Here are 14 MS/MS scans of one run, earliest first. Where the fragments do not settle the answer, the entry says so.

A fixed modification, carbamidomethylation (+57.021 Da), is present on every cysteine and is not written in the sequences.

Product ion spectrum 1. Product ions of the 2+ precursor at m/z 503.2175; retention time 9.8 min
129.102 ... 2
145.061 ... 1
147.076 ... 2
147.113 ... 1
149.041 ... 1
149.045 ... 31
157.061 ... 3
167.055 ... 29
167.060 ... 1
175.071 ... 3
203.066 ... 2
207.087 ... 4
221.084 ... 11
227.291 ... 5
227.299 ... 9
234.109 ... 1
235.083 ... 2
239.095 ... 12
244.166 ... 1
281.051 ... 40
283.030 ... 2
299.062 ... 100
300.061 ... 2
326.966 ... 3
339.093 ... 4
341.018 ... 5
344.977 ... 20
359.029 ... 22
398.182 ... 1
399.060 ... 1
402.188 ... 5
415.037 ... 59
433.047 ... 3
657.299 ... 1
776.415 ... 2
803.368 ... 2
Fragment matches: 147.076 is y2 +GA, 234.109 is y3 +S, 803.368 is y8, 402.188 is y8^2+, 203.066 is b2 +SD, 175.071 is a2
Possible identities: {"SDPYHATSGA": 0.50}

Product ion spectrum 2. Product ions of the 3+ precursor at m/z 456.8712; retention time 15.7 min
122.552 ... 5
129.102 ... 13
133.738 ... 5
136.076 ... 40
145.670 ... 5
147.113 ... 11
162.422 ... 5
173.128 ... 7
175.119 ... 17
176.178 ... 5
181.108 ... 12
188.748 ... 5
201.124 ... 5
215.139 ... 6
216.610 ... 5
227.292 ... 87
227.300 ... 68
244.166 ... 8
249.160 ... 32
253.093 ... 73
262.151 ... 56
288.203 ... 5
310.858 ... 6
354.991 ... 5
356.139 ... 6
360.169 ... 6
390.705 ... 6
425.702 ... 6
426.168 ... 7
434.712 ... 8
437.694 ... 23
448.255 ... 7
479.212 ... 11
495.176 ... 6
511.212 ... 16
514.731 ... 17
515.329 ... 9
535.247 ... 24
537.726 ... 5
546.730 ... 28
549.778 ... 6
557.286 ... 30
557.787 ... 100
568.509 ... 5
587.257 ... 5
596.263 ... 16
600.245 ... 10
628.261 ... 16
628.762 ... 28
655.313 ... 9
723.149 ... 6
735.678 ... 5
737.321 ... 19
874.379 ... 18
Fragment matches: 175.119 is y1 +R, 262.151 is y2 +S, 535.247 is y5 +GTD, 737.321 is y6 +W[Oxidation], 874.379 is y7 +H, 437.694 is y7^2+, 511.212 is y8^2+ +M[Oxidation], 546.730 is y9^2+ +A, 628.261 is y10^2+ +Y, 479.212 is y8-64^2+, 514.731 is y9-64^2+, 537.726 is y9-18^2+, 596.263 is y10-64^2+, 249.160 is a2, 356.139 is AM[Oxidation]H internal, 136.076 is Imm-Y
Possible identities: {"IYAM[Oxidation]HW[Oxidation]GTDSR": 0.75}

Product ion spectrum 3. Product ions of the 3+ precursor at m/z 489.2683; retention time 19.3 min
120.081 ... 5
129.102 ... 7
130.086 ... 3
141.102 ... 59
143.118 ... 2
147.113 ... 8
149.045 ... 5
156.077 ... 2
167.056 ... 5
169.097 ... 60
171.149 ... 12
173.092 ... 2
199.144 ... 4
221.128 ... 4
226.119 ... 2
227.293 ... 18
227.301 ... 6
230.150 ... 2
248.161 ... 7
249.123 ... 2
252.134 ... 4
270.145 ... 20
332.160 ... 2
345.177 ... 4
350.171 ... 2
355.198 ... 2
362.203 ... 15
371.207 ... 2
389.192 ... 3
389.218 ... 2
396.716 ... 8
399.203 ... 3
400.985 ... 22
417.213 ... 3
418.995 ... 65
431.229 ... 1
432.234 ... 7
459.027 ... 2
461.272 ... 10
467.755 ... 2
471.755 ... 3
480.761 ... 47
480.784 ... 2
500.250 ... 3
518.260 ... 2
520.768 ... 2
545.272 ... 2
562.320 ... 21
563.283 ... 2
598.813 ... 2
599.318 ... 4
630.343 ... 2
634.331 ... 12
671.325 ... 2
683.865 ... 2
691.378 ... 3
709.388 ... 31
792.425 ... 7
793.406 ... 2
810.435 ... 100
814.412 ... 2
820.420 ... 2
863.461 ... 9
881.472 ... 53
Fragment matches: 156.077 is y1 +H, 671.325 is y5, 520.768 is y9^2+, 598.813 is y11^2+ +GV, 634.331 is y12^2+ +A, 683.865 is y13^2+ +V, 199.144 is b2 +VV, 171.149 is a2
Possible identities: {"VVAGVANALAH[Oxidation]KYH": 0.30, "VVYTVKQSAEDVK": 0.05}
The evidence is split between these peptides.

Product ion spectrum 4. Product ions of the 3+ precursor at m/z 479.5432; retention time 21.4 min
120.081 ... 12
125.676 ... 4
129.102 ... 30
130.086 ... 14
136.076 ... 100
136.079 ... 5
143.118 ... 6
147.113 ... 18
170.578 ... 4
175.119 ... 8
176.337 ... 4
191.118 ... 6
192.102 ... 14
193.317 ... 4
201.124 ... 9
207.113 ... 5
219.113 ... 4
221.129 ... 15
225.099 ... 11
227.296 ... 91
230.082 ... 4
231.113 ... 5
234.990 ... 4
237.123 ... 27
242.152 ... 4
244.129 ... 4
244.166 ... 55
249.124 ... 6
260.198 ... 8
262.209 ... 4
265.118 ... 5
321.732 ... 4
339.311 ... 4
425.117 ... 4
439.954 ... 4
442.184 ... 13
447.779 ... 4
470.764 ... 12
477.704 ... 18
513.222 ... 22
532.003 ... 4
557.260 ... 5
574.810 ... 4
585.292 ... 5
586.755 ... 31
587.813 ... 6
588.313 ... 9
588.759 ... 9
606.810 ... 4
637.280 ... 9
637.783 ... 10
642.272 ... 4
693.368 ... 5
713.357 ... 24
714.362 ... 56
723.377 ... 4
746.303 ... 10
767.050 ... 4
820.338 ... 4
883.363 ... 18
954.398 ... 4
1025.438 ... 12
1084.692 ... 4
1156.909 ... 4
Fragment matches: 147.113 is y1 +K, 746.303 is y6, 883.363 is y7 +H, 442.184 is y7^2+, 954.398 is y8 +A, 477.704 is y8^2+, 1025.438 is y9 +A, 513.222 is y9^2+, 586.755 is y10^2+ +F, 637.280 is y11^2+ +T, 265.118 is b2 +YT, 129.102 is y1-18, 130.086 is y1-17, 237.123 is a2, 120.081 is Imm-F, 136.076 is Imm-Y, 637.783 is y11^2+ M+1
Possible identities: {"YTFAAHM[Dioxidation]DGTYK": 0.85}

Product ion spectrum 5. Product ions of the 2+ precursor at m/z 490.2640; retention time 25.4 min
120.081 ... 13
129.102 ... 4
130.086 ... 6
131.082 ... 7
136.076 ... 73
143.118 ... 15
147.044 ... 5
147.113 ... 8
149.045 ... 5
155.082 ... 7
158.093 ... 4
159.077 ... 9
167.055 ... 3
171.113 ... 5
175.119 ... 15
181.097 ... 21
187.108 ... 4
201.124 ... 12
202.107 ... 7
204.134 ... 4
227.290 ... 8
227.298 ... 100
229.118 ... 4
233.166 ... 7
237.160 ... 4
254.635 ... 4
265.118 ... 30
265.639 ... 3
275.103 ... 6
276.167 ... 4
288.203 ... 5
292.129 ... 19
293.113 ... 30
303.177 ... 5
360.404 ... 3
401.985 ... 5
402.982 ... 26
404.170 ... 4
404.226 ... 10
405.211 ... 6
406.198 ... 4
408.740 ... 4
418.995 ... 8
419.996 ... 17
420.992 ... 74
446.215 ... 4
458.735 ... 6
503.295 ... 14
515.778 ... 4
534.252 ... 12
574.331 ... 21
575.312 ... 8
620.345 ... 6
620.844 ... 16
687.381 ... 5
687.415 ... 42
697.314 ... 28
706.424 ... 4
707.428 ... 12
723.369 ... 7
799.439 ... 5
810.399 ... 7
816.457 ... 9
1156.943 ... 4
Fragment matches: 175.119 is y1 +R, 303.177 is y2 +Q, 404.226 is y3 +T, 503.295 is y4 +V, 574.331 is y5 +A, 687.415 is y6 +L, 816.457 is y7 +Q[Deamidated], 293.113 is b2 +YQ[Deamidated], 406.198 is b3 +L, 158.093 is y1-17, 275.103 is b2-18, 265.118 is a2, 136.076 is Imm-Y
Possible identities: {"YQ[Deamidated]LAVTQR": 0.99}

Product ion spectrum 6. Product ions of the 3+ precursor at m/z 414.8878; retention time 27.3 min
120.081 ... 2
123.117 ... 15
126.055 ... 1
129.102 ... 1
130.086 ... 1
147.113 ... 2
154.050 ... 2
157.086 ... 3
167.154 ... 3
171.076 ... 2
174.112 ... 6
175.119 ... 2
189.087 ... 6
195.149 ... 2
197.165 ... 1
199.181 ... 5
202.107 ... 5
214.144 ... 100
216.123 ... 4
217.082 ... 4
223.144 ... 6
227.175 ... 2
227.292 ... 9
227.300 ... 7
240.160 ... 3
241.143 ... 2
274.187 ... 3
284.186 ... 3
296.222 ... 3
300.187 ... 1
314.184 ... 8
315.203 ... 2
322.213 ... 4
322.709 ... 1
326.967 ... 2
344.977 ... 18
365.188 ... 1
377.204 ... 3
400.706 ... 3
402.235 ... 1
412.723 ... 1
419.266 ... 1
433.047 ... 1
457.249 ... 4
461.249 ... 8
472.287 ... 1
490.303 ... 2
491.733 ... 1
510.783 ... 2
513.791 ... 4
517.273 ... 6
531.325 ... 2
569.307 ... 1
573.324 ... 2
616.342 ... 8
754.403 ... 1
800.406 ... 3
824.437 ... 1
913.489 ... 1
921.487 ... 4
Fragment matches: 147.113 is y1 +K, 315.203 is y3 +PA, 402.235 is y4 +S, 365.188 is y6^2+ +HW[Trp->Kynurenin], 800.406 is y7 +A, 400.706 is y7^2+, 913.489 is y8 +L, 457.249 is y8^2+, 513.791 is y9^2+ +I, 217.082 is b2 +SE, 129.102 is y1-18, 130.086 is y1-17, 569.307 is y10-18^2+, 189.087 is a2
Possible identities: {"SEILAHW[Trp->Kynurenin]SPAK": 0.40}

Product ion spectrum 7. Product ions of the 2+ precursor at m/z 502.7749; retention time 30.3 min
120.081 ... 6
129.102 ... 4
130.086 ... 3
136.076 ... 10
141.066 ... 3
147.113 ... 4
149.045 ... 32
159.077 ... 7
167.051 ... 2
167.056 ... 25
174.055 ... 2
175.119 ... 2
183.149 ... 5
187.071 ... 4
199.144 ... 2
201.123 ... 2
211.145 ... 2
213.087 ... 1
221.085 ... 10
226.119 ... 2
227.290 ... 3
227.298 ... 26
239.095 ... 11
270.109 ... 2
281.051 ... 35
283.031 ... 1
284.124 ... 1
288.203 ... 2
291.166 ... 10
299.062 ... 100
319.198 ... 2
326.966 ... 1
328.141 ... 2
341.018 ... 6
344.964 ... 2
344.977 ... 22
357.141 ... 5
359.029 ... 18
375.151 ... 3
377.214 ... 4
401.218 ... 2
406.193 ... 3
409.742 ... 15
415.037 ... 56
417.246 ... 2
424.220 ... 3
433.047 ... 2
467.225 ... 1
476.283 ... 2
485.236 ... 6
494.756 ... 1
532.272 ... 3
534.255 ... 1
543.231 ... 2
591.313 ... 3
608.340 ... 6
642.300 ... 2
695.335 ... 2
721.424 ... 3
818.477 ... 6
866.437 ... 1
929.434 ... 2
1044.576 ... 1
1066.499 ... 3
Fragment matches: 147.113 is y1 +K, 319.198 is y3 +TA, 608.340 is y5 +W[Trp->Kynurenin]V, 721.424 is y6 +I, 818.477 is y7 +P, 409.742 is y7^2+, 187.071 is b2 +GE, 284.124 is b3 +P, 129.102 is y1-18, 130.086 is y1-17, 201.123 is y2-17, 591.313 is y5-17, 159.077 is a2
Possible identities: {"GEPIW[Trp->Kynurenin]VTAK": 0.40}

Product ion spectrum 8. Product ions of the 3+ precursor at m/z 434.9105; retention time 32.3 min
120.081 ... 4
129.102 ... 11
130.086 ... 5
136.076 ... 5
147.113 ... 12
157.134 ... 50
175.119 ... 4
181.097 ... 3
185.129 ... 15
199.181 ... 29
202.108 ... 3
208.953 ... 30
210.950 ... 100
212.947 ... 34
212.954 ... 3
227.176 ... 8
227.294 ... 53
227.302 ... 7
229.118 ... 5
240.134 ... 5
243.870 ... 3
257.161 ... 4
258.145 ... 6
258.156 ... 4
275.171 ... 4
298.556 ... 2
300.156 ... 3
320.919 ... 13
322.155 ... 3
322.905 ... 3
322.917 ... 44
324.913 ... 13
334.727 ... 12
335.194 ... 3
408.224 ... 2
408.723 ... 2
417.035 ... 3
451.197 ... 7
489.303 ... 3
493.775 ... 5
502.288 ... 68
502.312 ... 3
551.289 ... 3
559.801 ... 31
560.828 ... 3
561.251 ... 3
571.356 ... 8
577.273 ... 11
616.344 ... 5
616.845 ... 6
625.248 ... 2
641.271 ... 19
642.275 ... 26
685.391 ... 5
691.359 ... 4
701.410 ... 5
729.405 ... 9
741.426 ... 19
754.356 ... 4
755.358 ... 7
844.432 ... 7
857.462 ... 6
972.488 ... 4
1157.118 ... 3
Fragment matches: 147.113 is y1 +K, 275.171 is y2 +Q, 489.303 is y4 +TI, 502.288 is y8^2+, 335.194 is y8^3+, 559.801 is y9^2+ +D, 616.344 is y10^2+ +L, 185.129 is b2 +AL, 300.156 is b3 +D, 129.102 is y1-18, 130.086 is y1-17, 257.161 is y2-18, 258.145 is y2-17, 493.775 is y8-17^2+, 551.289 is y9-17^2+, 157.134 is a2, 729.405 is PARW[Trp->Kynurenin]TI internal, 616.845 is y10^2+ M+1
Possible identities: {"ALDPARW[Trp->Kynurenin]TIQK": 0.85}

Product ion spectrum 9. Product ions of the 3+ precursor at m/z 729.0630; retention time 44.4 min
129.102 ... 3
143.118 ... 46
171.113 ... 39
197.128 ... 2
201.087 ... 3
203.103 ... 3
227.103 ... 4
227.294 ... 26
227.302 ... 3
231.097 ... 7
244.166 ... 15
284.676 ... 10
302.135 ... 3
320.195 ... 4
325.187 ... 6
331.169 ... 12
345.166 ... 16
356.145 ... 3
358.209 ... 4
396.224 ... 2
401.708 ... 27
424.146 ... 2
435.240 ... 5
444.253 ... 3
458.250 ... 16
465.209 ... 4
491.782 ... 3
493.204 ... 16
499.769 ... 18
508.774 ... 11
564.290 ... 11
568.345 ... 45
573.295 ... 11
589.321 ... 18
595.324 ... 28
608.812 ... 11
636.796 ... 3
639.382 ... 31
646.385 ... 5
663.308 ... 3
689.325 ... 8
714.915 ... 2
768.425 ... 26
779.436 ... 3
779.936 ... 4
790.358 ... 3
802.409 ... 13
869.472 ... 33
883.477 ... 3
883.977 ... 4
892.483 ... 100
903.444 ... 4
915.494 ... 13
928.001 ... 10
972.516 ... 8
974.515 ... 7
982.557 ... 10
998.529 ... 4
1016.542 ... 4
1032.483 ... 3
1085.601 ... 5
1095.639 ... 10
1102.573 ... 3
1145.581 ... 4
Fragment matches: nothing assigned
Possible identities: no confident match

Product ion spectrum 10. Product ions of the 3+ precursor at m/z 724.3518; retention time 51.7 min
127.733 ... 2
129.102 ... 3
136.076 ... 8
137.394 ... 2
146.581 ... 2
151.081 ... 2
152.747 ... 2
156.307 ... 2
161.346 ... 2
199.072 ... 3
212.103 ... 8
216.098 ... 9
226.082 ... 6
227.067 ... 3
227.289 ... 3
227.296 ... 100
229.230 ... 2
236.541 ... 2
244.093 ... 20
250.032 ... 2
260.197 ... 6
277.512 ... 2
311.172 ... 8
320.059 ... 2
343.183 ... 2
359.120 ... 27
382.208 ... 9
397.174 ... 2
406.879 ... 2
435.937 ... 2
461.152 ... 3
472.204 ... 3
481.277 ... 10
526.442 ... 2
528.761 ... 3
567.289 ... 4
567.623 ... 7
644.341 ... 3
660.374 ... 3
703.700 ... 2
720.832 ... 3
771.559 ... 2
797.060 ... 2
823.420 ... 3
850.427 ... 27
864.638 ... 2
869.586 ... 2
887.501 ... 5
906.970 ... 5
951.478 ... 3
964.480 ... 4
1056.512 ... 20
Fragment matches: 260.197 is y2 +LK, 1056.512 is y9, 528.761 is y9^2+, 850.427 is y15^2+, 906.970 is y16^2+ +I, 964.480 is y17^2+ +D, 244.093 is b2 +NE, 359.120 is b3 +D, 472.204 is b4 +I, 129.102 is y1-18, 226.082 is b2-18, 227.067 is b2-17, 216.098 is a2, 311.172 is PNV internal, 382.208 is PNVA internal, 481.277 is PNVAV internal, 644.341 is PNVAVY internal, 136.076 is Imm-Y
Possible identities: {"NEDIPNVAVYPHNGM[Dioxidation]IDLK": 0.35}

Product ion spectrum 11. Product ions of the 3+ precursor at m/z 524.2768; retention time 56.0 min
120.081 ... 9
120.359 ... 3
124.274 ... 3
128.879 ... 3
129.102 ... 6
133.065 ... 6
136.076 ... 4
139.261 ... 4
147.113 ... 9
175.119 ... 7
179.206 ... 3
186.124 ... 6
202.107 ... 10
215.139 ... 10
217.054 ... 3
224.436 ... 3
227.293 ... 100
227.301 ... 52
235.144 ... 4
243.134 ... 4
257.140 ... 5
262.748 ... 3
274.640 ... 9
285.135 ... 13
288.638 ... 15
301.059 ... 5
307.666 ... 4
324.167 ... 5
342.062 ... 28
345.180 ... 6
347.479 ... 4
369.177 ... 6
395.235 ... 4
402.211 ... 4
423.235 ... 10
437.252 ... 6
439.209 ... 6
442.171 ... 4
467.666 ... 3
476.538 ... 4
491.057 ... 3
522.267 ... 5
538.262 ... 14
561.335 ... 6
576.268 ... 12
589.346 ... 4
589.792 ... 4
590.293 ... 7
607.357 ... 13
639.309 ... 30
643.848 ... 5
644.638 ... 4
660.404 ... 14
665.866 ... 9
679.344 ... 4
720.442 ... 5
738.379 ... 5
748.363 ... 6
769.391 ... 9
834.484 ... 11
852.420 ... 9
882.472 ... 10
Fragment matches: 147.113 is y1 +K, 769.391 is y6, 882.472 is y7 +L, 643.848 is y11^2+, 285.135 is b2 +HF, 439.209 is b4 +PG, 576.268 is b5 +H, 288.638 is b5^2+, 345.180 is b6^2+ +L, 589.792 is b10^2+, 129.102 is y1-18, 257.140 is a2, 120.081 is Imm-F
Possible identities: {"HFPGHLLAW[Trp->Kynurenin]DFVK": 0.85}

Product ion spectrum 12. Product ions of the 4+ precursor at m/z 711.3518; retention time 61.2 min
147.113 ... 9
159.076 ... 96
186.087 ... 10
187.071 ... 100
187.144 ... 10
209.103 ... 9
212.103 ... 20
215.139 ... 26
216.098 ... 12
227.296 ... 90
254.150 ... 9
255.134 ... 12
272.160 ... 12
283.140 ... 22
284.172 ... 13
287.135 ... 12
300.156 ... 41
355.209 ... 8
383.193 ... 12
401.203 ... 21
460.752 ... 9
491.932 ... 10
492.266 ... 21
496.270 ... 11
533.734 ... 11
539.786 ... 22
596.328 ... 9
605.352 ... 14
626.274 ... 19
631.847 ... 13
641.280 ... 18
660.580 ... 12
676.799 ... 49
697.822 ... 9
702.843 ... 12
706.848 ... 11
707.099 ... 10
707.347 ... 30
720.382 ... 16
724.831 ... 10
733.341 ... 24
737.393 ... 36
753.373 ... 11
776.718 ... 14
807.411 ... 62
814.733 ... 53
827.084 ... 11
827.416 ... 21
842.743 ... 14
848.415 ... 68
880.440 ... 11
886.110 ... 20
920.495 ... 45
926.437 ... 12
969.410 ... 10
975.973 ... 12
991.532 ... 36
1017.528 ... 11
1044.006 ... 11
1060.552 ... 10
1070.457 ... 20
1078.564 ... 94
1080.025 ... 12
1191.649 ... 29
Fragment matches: 147.113 is y1 +K, 284.172 is y2 +H, 355.209 is y3 +A, 492.266 is y4 +H, 605.352 is y5 +L, 720.382 is y6 +D, 807.411 is y7 +S, 920.495 is y8 +L, 460.752 is y8^2+, 991.532 is y9 +A, 496.270 is y9^2+, 1078.564 is y10 +S, 539.786 is y10^2+, 1191.649 is y11 +L, 596.328 is y11^2+, 631.847 is y12^2+ +A, 737.393 is y14^2+ +PN, 491.932 is y14^3+, 1044.006 is y19^2+, 776.718 is y22^3+ +AVA, 814.733 is y23^3+ +N, 848.415 is y24^3+ +T, 886.110 is y25^3+ +L, 187.071 is b2 +DA, 300.156 is b3 +L, 401.203 is b4 +T, 926.437 is b18^2+, 1060.552 is y10-18, 383.193 is b4-18, 676.799 is b13-17^2+, 724.831 is b14-18^2+, 159.076 is a2, 272.160 is a3, 706.848 is parent-18^4+, 707.099 is parent-17^4+, 186.087 is NA internal, 187.144 is LT-28 internal, 209.103 is AH internal, 212.103 is PN internal, 215.139 is LT internal, 216.098 is TN internal, 283.140 is PNA internal, 287.135 is TNA internal, 707.347 is parent-17^4+ M+1
Possible identities: {"DALTNAVAHVDDM[Oxidation]PNALSALSDLHAHK": 0.95}

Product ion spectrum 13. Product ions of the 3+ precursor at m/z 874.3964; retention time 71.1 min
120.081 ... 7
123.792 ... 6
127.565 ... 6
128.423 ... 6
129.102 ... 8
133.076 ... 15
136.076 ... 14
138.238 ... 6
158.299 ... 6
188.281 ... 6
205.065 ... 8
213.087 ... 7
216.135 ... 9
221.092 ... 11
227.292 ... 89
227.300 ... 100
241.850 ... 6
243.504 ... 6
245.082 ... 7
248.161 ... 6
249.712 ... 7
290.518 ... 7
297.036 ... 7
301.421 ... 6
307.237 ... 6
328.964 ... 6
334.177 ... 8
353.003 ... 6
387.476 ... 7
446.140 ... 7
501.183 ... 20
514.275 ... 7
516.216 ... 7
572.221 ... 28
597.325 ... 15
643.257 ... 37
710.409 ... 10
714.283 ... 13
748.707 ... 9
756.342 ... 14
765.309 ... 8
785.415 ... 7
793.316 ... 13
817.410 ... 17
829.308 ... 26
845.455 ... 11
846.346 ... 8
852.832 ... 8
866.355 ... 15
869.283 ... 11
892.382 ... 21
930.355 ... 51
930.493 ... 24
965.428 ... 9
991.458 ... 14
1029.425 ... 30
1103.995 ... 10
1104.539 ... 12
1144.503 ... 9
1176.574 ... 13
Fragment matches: 248.161 is y2 +TK, 714.283 is y6, 829.308 is y7 +D, 930.355 is y8 +T, 1029.425 is y9 +V, 846.346 is y15^2+, 1144.503 is y21^2+, 221.092 is b2 +YG, 334.177 is b3 +L, 817.410 is b8, 930.493 is b9 +I, 129.102 is y1-18, 597.325 is PDSLAI internal, 136.076 is Imm-Y
Possible identities: {"YGLPDSLAILSEM[Oxidation]GEVTDGMM[Dioxidation]DTK": 0.20, "YGLPDSLAILSEM[Oxidation]GEVTDGM[Dioxidation]MDTK": 0.15}
These differ only in where the modification sits.

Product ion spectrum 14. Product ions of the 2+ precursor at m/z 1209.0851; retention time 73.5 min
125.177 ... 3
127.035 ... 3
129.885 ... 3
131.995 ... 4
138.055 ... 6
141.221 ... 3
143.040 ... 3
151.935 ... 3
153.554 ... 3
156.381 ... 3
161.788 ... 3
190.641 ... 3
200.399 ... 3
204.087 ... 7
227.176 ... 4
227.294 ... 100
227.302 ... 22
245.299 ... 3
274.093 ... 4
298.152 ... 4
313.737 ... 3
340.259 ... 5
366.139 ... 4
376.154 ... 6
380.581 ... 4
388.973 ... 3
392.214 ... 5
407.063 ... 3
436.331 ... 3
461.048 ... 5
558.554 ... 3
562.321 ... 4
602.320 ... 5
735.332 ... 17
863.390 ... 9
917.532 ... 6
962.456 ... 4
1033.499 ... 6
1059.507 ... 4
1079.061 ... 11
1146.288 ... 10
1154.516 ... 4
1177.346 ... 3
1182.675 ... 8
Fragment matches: 735.332 is y7, 863.390 is y9 +GA, 962.456 is y10 +V, 1033.499 is y11 +A, 1059.507 is b10
Possible identities: {"VLGDLNQDGFPDIAVGAPFDGDGK": 0.60}

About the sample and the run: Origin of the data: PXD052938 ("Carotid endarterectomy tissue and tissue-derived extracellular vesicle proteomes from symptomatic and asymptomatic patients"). The sample derives from Homo sapiens. Carotid endarterectomy specimens from symptomatic and asymptomatic patients were dissected into the maximally diseased plaque zone and adjacent marginal zones. Extracellular vesicles were isolated from each region and profiled by label-free proteomics alongside a subset of intact tissues. The aim is to see how the plaque vesicle proteome differs by symptom status and tissue region. The proteins were cleaved with trypsin. Instrument = Orbitrap Exploris 480; fragmentation = HCD.